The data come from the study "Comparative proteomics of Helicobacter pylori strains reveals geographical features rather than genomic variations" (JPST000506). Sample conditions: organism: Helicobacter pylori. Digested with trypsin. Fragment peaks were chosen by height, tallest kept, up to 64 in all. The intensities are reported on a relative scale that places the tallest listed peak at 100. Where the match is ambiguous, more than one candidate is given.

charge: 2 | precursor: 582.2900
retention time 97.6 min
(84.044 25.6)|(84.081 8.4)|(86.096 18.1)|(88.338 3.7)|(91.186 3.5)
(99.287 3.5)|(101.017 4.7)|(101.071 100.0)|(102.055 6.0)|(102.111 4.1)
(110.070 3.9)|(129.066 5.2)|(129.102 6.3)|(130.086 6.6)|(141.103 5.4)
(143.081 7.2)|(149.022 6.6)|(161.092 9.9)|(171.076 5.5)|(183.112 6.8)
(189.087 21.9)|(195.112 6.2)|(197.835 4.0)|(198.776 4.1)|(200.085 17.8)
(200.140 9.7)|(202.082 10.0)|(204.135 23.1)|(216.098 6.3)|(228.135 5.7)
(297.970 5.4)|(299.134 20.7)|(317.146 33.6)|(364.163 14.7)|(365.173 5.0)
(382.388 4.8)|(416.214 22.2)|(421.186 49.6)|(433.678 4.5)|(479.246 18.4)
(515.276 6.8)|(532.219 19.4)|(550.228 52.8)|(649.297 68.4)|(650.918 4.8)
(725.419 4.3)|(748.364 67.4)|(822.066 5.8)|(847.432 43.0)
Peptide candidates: not identified